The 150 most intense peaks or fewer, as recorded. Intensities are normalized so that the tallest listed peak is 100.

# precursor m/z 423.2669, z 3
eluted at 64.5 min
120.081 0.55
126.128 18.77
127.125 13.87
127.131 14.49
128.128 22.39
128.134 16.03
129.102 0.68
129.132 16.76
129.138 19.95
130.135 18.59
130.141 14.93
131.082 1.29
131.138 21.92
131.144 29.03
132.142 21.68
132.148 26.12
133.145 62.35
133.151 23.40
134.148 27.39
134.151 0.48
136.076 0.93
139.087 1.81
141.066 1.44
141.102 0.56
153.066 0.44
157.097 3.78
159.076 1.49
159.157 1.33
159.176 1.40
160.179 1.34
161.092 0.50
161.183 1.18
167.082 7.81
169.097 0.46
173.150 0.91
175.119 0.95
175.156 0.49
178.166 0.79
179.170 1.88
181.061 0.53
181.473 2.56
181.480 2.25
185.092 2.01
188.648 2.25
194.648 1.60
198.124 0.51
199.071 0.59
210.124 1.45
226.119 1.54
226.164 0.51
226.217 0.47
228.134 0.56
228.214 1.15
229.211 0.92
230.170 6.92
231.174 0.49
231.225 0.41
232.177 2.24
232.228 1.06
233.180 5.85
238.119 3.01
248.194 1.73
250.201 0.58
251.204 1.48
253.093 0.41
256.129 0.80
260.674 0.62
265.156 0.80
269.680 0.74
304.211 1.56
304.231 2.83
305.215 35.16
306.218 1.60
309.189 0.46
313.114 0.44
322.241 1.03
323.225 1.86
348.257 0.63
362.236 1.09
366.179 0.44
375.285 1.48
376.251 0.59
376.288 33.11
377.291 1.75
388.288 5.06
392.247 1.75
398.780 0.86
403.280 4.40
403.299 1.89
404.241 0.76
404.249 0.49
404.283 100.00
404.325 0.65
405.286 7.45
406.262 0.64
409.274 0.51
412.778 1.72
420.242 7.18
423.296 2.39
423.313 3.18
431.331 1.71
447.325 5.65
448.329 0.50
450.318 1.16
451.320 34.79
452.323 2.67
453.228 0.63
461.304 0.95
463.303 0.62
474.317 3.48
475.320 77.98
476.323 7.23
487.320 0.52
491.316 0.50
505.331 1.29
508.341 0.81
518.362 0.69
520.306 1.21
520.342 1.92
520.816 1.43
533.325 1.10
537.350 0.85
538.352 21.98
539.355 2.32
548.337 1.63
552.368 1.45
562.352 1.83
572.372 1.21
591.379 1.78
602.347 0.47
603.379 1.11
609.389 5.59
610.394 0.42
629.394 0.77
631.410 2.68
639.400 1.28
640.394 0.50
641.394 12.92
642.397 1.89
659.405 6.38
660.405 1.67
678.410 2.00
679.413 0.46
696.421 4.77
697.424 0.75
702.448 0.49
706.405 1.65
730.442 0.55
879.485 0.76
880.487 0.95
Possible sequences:
1) (tmtpro)-VAPSASK(tmtpro) (confidence 0.99)
Theoretical neutral mass: 1266.7793 Da
Share of listed intensity explained: 86%
Bonds covered: 6 of 6
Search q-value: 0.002
Ion assignments: 126.128: tag reporter | 127.125: tag reporter | 127.131: tag reporter | 128.128: tag reporter | 128.134: tag reporter | 129.132: tag reporter | 129.138: tag reporter | 130.135: tag reporter | 130.141: tag reporter | 131.082: int SA-CO | 131.138: tag reporter | 131.144: tag reporter | 132.142: tag reporter | 132.148: tag reporter | 133.145: tag reporter | 133.151: tag reporter | 134.148: tag reporter | 134.151: tag reporter | 141.066: int SA-H2O | 141.102: int AP-CO | 157.097: int PS-CO | 159.076: int SA | 167.082: int PS-H2O | 169.097: int AP | 185.092: int PS | 226.164: y1(2+) | 238.119: int APS-H2O | 256.129: int APS | 260.674: y2-H2O(2+) | 269.680: y2(2+) | 305.215: tag ion | 306.218: tag ion M+1 | 376.288: a1 | 377.291: a1 M+1 | 404.283: b1 | 405.286: b1 M+1 | 447.325: a2 | 448.329: a2 M+1 | 451.320: y1 | 452.323: y1 M+1 | 475.320: b2 | 476.323: b2 M+1 | 520.342: y2-H2O | 538.352: y2 | 539.355: y2 M+1 | 572.372: b3 | 591.379: y3-H2O | 609.389: y3 | 610.394: y3 M+1 | 631.410: a4 | 641.394: b4-H2O | 642.397: b4-H2O M+1 | 659.405: b4 | 660.405: b4 M+1 | 678.410: y4-H2O | 679.413: y4-H2O M+1 | 696.421: y4 | 697.424: y4 M+1 | 702.448: a5 | 730.442: b5

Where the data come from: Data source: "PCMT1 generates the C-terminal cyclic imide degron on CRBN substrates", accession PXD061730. Species listed for the study: Homo sapiens and Mus musculus. Sample details: run type: fraction series; material: hippocampus; tmt channels: wild type and Crbn knockout mice (4 each); fraction: 14. Digestion enzyme: trypsin. Mass spectrometer Orbitrap Eclipse, fragmentation HCD.